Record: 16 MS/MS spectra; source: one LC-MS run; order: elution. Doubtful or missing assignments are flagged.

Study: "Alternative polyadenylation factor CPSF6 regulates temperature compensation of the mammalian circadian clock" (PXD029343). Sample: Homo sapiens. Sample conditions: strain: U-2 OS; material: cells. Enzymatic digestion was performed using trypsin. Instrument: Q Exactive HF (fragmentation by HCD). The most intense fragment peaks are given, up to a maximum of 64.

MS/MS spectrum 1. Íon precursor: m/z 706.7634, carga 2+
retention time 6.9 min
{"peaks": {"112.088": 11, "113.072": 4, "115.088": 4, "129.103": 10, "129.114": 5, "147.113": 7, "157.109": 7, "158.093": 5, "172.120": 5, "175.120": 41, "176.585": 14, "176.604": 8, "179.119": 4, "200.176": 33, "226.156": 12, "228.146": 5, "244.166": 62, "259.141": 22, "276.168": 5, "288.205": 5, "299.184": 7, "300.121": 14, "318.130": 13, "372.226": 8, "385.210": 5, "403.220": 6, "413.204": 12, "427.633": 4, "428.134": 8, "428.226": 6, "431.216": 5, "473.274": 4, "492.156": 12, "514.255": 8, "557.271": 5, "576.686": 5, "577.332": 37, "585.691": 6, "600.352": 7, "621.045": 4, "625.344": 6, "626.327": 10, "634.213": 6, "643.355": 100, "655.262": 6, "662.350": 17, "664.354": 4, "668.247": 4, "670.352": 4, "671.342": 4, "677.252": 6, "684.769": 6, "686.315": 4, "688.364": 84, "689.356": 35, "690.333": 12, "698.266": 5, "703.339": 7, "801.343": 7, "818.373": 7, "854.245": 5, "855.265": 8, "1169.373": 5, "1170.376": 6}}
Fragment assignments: y2 244.166; y4-NH3 413.204; y2-H2O 226.156; b8++ 492.156; imm(R-NH3) 112.088; y1-H2O 129.103; y1 147.113; b7 801.343; b3 299.184; b10 M+1 1170.376; b4 428.226; b10 1169.373; a1 129.114; b5 557.271; b2 228.146; b6 686.315
Best candidate: RAAEEEDEADPK plus an iron(III) ion in place of three protons (+52.911 Da), site not determined, 90%
Source protein: Parathymosin (PTMS, P20962)
Measured neutral mass: 1411.512 Da

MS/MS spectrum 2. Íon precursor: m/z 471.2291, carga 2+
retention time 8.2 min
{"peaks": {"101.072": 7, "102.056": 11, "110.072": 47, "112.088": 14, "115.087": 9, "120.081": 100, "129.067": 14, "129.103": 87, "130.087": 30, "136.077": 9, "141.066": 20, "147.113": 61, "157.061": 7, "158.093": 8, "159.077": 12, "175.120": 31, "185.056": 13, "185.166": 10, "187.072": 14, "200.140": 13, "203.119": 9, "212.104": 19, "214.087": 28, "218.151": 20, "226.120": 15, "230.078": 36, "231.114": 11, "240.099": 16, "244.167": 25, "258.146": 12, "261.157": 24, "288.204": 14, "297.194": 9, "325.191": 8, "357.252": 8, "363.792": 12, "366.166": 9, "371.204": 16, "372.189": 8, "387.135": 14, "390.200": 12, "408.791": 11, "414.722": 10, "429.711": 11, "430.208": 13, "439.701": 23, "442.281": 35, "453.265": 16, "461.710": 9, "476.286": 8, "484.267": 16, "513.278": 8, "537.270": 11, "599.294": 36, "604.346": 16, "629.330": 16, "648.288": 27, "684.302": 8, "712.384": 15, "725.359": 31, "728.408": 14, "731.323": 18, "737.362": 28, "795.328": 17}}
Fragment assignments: imm(H) 110.072; y5 599.294; b2 230.078; y1 175.120; y4 484.267; y6 712.384; imm(R-NH3) 112.088; y1-NH3 158.093
Best candidate: NN(deam)IDTHAR, 40%; alternatively N(deam)NIDTHAR, 30%; alternatively none of these, 30%
Measured neutral mass: 940.444 Da

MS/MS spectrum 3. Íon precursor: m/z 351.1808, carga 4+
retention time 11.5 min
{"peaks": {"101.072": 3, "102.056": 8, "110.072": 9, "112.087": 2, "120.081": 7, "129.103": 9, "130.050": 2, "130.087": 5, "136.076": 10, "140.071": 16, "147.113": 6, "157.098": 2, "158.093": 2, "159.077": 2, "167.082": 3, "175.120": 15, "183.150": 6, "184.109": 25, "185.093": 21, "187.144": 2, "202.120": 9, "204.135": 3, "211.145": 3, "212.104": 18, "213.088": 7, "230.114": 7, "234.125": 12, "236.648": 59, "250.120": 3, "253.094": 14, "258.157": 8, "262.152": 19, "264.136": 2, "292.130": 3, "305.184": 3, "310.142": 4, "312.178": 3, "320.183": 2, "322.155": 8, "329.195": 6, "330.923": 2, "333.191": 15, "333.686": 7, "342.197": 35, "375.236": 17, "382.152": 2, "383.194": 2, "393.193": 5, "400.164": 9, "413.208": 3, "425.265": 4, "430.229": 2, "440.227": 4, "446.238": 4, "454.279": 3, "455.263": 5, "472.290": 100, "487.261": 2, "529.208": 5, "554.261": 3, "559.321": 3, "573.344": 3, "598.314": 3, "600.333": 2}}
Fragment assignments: nothing assigned
Best candidate: none found
Measured neutral mass: 1400.694 Da

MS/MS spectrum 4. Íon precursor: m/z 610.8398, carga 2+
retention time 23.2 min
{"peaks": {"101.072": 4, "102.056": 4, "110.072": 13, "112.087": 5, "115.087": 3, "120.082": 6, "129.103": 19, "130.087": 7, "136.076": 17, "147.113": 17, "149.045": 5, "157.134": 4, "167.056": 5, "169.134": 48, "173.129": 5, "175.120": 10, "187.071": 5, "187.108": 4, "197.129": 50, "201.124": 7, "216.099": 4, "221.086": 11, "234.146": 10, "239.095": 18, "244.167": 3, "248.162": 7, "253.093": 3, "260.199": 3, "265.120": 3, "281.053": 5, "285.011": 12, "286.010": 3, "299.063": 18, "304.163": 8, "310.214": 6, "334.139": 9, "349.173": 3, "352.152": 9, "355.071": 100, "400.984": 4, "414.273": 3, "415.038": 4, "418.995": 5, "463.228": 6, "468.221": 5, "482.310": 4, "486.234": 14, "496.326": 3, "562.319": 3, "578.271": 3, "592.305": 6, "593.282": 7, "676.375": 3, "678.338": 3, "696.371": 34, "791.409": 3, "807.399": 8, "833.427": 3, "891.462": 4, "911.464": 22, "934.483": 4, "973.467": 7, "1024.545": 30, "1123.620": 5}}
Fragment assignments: b2 197.129; a2 169.134; y6 696.371; y9 1024.545; y8 911.464; y1-H2O 129.103; y1 147.113; y4 486.234; imm(H) 110.072; y2 234.146; y7-NH3 807.399; internal IS 201.124; y1-NH3 130.087; b3 310.214; y10 1123.620; internal IS-CO 173.129; y4-H2O 468.221; imm(Q) 101.072; internal SQ 216.099; internal HD 253.093; y10++ 562.319; y3 349.173
Best candidate: PVISQPIHDSK, 99%
Chemical formula: C54H89N15O17
Calculated monoisotopic mass: 1219.6561 Da
Precursor error: +7.3 ppm
Source protein: Nuclear factor NF-kappa-B p100 subunit (NFKB2, Q00653)
Measured neutral mass: 1219.665 Da

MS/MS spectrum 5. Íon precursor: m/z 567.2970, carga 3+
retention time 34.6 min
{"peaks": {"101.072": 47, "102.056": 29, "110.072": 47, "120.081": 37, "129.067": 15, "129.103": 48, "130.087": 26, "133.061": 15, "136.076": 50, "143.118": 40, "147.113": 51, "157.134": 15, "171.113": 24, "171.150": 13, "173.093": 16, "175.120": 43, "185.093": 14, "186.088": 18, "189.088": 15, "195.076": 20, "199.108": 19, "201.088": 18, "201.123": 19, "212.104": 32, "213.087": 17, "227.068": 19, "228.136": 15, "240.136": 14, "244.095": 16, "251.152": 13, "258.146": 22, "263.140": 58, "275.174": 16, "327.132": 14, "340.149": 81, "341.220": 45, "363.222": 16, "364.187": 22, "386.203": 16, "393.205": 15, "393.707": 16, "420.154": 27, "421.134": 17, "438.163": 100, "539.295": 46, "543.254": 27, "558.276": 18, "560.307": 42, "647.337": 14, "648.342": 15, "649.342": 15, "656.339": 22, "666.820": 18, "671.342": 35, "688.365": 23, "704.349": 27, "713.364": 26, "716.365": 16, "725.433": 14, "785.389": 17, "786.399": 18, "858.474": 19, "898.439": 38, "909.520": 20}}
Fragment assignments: y1 147.113; y1-H2O 129.103; a1 101.072; y5 560.307; b8 898.439; y6-NH3 671.342; imm(E) 102.056; b4 543.254; b13-NH3++ 704.349; b6 713.364; y1-NH3 130.087; y6 688.365; y2-NH3 258.146; b5 656.339; y8 858.474; y2 275.174; y3-H2O 386.203; b12++ 648.342
Best candidate: QREELGQGLQGVEQK isolated at M+1, 90%
Chemical formula: C70H119N23O26
Calculated monoisotopic mass: 1697.8697 Da
Source protein: Cytoskeleton-associated protein 4 (CKAP4, Q07065)
Measured neutral mass: 1698.869 Da (M+1 peak)

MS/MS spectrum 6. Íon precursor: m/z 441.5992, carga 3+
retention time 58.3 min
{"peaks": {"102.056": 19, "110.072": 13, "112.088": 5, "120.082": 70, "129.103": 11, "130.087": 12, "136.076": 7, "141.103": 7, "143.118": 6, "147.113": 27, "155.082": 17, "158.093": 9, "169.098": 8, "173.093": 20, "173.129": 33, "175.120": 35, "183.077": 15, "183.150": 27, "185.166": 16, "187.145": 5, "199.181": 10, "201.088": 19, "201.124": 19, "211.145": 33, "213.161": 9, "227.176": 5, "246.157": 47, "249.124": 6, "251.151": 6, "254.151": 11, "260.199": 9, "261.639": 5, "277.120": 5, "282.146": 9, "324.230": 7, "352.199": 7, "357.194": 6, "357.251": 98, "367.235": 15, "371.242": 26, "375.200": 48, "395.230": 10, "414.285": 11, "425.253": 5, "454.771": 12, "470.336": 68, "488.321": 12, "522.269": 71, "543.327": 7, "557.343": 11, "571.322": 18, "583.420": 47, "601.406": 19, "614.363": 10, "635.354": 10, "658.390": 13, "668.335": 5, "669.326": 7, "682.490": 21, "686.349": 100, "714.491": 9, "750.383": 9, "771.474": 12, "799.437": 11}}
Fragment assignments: y1 175.120; a2 173.129; b2 201.124; imm(H) 110.072; y6 658.390; y8++ 454.771; y7 771.474; y5 557.343; y1-NH3 158.093; imm(R-NH3) 112.088
Best candidate: SLTIHLTSPVVR, 90%
Chemical formula: C59H103N17O17
Calculated monoisotopic mass: 1321.7718 Da
Precursor error: +3.0 ppm
Source protein: Interleukin enhancer-binding factor 3 (ILF3, Q12906)
Measured neutral mass: 1321.776 Da

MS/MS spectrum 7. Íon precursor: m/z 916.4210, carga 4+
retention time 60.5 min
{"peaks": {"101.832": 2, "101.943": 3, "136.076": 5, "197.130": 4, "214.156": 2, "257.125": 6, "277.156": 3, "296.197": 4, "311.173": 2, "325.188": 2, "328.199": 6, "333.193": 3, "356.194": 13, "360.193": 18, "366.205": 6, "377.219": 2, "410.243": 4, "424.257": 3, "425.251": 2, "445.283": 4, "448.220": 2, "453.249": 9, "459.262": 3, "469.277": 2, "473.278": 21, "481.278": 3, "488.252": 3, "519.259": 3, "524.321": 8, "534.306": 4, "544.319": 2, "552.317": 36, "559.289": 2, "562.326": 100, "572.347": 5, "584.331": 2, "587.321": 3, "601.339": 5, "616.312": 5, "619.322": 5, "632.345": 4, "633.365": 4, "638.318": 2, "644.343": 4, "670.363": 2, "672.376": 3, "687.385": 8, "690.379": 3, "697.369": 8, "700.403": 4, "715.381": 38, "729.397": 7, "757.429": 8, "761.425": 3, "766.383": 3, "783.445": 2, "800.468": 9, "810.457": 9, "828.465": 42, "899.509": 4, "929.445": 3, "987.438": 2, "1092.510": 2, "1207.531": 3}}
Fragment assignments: y5-CH4SO 473.278; imm(Y) 136.076; y10 1207.531; y8 929.445; y5-H2O 519.259; y7 766.383; y9 1092.510; y6 638.318; a3 214.156
Best candidate: AVAAAHTFFVGNPEHMEM(diox)QQNLDYYQTM(ox)SGVK, 15%; alternatively AVAAAHTFFVGNPEHM(diox)EMQQNLDYYQTM(ox)SGVK, 15%; alternatively none of these, 70%
Measured neutral mass: 3661.655 Da

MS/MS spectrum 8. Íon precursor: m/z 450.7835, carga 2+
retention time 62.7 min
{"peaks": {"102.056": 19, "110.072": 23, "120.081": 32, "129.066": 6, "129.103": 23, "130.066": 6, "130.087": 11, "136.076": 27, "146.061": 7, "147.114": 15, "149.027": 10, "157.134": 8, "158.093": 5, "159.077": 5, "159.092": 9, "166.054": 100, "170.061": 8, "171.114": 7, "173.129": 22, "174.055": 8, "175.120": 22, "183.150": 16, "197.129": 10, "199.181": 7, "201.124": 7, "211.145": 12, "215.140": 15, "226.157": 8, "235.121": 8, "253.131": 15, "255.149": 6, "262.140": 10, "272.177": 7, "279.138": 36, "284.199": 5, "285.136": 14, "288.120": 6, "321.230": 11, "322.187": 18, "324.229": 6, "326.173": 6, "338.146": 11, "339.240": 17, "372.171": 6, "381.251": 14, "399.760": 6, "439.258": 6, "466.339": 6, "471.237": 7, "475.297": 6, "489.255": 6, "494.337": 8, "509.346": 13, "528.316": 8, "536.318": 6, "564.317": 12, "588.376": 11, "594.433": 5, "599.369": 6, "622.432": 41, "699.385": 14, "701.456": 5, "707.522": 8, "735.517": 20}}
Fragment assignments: y1 166.054; b6 622.432; y2 279.138; b7 735.517; y1-CH4SO 102.056; b3 339.240; y2-CH4SO 215.140; internal PIIG 381.251; b5 509.346; b3-H2O 321.230; b2 226.157; internal PIIGI 494.337; a7 707.522; internal PII 324.229; internal IIG 284.199; a6 594.433
Best candidate: KPIIGILM(ox), 99%
Chemical formula: C42H77N9O10S
Calculated monoisotopic mass: 899.5514 Da
Precursor error: +1.1 ppm
Source protein: Gamma-glutamyl hydrolase (GGH, Q92820)
Measured neutral mass: 899.552 Da

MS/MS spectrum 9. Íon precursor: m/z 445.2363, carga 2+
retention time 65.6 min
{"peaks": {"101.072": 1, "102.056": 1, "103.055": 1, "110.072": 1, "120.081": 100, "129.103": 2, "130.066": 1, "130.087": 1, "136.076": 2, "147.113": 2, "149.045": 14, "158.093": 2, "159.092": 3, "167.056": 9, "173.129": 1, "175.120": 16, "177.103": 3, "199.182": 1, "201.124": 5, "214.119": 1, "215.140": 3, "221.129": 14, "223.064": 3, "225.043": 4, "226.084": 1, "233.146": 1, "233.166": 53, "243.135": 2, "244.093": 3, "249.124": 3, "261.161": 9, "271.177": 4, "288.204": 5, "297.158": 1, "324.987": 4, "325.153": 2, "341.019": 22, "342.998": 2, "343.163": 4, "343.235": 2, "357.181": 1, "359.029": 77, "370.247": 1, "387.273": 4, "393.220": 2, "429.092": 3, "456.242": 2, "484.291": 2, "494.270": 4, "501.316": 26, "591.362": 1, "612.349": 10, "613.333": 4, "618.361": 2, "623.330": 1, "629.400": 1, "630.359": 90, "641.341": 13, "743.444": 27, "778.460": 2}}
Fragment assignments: imm(F) 120.081; y1 175.120; a2 221.129; y5 641.341; y4 494.270; b2 249.124; y1-NH3 158.093; y3 393.220; y5-H2O 623.330
Best candidate: TFFTFAR, 55%; alternatively NEMQVLR, 10%; alternatively none of these, 35%
Measured neutral mass: 888.458 Da

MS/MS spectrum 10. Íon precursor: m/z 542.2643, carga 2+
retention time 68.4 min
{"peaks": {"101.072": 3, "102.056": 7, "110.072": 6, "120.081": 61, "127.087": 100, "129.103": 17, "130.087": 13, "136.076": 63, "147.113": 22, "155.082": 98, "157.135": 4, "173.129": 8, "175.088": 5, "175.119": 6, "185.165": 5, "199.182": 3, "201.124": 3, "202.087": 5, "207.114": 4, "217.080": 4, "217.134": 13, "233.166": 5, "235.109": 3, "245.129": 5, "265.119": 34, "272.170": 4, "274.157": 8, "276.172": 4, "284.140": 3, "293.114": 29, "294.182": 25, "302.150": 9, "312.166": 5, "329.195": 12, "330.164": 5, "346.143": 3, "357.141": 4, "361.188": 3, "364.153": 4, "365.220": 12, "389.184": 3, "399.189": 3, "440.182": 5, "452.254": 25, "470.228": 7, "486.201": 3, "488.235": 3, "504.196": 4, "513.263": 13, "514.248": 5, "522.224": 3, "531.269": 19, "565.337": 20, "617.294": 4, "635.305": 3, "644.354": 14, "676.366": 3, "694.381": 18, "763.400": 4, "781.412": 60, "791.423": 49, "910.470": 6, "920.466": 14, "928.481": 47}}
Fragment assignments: imm(Y) 136.076; imm(F) 120.081; y6 791.423; a2 265.119; b2 293.114; y4 531.269; y7 920.466; y5 644.354; y3 329.195; imm(E) 102.056; y1 175.119; y3-NH3 312.166; b3 440.182; y2 272.170
Best candidate: YEFLW(ox)GPR, 90%
Chemical formula: C53H70N12O13
Calculated monoisotopic mass: 1082.5185 Da
Precursor error: -4.1 ppm
Measured neutral mass: 1082.514 Da

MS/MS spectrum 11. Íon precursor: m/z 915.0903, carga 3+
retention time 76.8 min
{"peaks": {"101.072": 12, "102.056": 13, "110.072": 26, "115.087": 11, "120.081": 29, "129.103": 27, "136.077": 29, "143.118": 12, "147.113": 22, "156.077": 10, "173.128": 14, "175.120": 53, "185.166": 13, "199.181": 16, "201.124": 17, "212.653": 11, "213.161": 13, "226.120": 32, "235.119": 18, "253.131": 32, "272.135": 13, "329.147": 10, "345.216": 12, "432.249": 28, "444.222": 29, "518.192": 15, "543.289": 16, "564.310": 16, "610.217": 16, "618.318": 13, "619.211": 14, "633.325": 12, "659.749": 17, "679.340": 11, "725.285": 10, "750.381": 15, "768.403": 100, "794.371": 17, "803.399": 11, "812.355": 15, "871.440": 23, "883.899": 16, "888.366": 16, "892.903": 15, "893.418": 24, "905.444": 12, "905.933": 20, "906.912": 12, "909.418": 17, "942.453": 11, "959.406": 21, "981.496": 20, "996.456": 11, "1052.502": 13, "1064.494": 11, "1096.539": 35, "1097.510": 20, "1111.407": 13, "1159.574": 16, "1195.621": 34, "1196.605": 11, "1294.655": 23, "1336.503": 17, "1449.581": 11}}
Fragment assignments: y7 768.403; y1 175.120; y10 1096.539; y11 1195.621; y4 444.222; y12 1294.655; y9 981.496; precursor-NH3+++ 909.418; b12 1336.503; b12-H2O++ 659.749; y5 543.289; b11-H2O++ 610.217; y7-H2O 750.381; b9++ 518.192; b11++ 619.211; b2 272.135; imm(Q) 101.072; b13 1449.581; internal VDN 329.147; b13++ 725.285
Best candidate: DRPQEADGIDSVIVVDNVPQVGPDR and an iron(III) ion in place of three protons (+52.911 Da), position not fixed by the fragments, 90%
Source protein: Eukaryotic translation initiation factor 3 subunit B (EIF3B, P55884)
Measured neutral mass: 2742.249 Da

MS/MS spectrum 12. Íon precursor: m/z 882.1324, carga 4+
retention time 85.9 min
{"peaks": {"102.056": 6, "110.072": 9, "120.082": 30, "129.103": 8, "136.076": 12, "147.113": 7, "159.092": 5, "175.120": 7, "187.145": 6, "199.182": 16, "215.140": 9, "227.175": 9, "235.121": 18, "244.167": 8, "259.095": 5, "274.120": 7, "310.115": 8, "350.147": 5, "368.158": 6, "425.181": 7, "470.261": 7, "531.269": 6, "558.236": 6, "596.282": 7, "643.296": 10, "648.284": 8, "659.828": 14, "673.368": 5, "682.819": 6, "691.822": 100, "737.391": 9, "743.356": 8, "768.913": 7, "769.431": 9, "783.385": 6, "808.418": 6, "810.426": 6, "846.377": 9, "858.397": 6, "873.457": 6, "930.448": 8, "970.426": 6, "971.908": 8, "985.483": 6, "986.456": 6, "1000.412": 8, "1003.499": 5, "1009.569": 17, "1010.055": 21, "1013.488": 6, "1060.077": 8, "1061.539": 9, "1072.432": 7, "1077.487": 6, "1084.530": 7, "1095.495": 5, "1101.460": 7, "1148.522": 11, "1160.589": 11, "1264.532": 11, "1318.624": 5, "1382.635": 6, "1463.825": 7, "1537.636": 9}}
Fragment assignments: y12++ 691.822; imm(F) 120.082; internal PH 235.121; y12-CH4SO++ 659.828; imm(Y) 136.076; y10 1148.522; y11++ 643.296; imm(H) 110.072; y15++ 846.377; internal HGD 310.115; y8 930.448; b14 1000.412; b6-H2O 425.181; b15 1101.460; y10-CH4SO 1084.530; y1 175.120; y9-CH4SO 1013.488; y9 1077.487; y7 783.385; y12-H2O++ 682.819; b5-H2O 368.158; y12 1382.635; y17++ 970.426; imm(E) 102.056; internal DPH 350.147
Best candidate: GSGPSGGSGGGANGTSFSYTFHGDPHAM(ox)FAEFFGGR isolated at M+1, 50%; alternatively GSGPSGGSGGGAN(deam)GTSFSYTFHGDPHAM(ox)FAEFFGGR, 40%
Source protein: DnaJ homolog subfamily B member 1 (DNAJB1, P25685)
Measured neutral mass: 3524.500 Da (M+1 peak)

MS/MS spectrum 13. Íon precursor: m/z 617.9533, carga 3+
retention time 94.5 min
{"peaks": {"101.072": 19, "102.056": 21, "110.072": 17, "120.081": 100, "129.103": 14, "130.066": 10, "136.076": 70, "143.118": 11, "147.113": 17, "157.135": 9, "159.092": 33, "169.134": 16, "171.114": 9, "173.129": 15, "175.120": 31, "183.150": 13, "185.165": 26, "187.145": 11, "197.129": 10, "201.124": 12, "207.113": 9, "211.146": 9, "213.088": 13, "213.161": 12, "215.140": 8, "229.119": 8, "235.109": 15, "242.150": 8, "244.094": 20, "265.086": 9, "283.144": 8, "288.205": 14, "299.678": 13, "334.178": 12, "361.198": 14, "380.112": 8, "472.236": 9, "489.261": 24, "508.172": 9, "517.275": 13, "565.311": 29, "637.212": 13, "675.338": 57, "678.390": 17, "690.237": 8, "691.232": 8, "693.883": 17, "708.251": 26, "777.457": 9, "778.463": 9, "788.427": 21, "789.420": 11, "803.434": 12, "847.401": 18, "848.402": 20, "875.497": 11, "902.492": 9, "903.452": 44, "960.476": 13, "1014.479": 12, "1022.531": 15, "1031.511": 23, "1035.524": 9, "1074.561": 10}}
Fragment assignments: y4 675.338; y6 903.452; imm(W) 159.092; y1 175.120; b6 708.251; y3 489.261; y7 1031.511; y5 788.427; imm(E) 102.056; imm(Q) 101.072; y2 361.198; b5 637.212; y7-NH3 1014.479; b2 265.086; b4 508.172; y3-NH3 472.236; b6-NH3 691.232; b3 380.112; b6-H2O 690.237
Best candidate: M(diox)TDQEAIQDLWQWR, 90%
Chemical formula: C80H118N22O27S
Calculated monoisotopic mass: 1850.8257 Da
Precursor error: +6.6 ppm
Source protein: Nucleophosmin (NPM1, P06748)
Measured neutral mass: 1850.838 Da

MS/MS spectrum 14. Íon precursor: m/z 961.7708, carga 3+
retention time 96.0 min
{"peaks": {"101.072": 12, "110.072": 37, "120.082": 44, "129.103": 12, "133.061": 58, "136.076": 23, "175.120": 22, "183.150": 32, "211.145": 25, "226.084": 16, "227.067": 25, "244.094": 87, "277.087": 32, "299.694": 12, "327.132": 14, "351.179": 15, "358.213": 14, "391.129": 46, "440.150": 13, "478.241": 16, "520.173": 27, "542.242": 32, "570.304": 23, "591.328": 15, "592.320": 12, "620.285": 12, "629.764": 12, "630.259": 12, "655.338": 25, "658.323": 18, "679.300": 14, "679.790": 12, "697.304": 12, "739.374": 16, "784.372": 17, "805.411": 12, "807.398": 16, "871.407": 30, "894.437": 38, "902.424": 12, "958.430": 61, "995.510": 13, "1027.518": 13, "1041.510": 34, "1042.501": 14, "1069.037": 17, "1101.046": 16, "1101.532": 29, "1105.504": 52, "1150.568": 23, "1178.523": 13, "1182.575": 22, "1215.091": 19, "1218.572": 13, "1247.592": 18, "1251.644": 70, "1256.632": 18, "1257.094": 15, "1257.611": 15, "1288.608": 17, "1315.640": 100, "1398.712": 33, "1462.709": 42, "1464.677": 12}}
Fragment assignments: y11 1315.640; b2 244.094; y11-CH4SO 1251.644; y8 958.430; y9 1105.504; imm(F) 120.082; y12 1462.709; y8-CH4SO 894.437; imm(H) 110.072; y9-CH4SO 1041.510; y12-CH4SO 1398.712; y4 542.242; y7 871.407; b2-NH3 227.067; imm(Y) 136.076; y1 175.120; y11++ 658.323; y6 784.372; y7-CH4SO 807.398; b2-H2O 226.084; y4-CH4SO 478.241; internal NHV 351.179; y5-CH4SO 591.328; internal FPL 358.213; y17++ 1027.518; imm(Q) 101.072
Best candidate: DQMEYM(diox)LQNHVFPLFSSELGYM(ox)R, 70%; alternatively DQM(diox)EYMLQNHVFPLFSSELGYM(ox)R, 20%
Source protein: Importin-7 (IPO7, O95373)
Measured neutral mass: 2882.291 Da

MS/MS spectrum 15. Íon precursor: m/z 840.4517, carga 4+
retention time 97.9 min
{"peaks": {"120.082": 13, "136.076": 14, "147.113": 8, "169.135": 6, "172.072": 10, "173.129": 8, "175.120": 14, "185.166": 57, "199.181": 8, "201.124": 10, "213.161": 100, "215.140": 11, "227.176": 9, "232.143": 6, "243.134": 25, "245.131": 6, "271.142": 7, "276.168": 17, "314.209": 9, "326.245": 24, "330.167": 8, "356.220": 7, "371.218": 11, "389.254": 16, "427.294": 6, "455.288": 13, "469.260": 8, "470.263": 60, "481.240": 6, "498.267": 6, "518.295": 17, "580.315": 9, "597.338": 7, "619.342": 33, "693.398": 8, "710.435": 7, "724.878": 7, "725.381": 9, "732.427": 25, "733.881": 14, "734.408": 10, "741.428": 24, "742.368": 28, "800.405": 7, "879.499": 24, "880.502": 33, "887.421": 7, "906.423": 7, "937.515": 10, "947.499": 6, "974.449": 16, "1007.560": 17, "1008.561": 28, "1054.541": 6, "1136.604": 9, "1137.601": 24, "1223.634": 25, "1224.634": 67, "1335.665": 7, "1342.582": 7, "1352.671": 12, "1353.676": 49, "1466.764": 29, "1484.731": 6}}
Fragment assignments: b2 213.161; a2 185.166; b3 326.245; y7 741.428; y1 175.120; imm(F) 120.082; y7++ 371.218; internal LLS 314.209; internal SLE 330.167; internal LLSL 427.294; y2 232.143
Best candidate: VLLSLEHGLW(ox)APNLHFHSPNPEIPALLDGR, 30%; alternatively none of these, 70%
Measured neutral mass: 3357.778 Da

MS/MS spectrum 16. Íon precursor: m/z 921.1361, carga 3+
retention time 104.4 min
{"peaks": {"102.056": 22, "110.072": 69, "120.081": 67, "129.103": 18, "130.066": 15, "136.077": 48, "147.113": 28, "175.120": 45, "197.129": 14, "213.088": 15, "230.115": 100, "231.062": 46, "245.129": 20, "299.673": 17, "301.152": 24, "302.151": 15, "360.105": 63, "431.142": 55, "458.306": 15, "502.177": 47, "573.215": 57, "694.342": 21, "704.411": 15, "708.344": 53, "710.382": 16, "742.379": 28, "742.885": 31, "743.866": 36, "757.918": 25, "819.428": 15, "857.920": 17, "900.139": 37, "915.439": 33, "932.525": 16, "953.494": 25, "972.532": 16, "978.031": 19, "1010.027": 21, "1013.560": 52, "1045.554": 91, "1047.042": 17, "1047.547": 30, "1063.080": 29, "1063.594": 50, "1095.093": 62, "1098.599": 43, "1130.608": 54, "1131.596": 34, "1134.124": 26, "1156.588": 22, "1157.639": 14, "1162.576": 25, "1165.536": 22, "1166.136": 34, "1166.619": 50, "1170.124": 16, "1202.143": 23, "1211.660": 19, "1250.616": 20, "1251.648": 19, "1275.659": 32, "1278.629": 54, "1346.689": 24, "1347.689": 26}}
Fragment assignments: nothing assigned
Best candidate: unassigned
Measured neutral mass: 2760.386 Da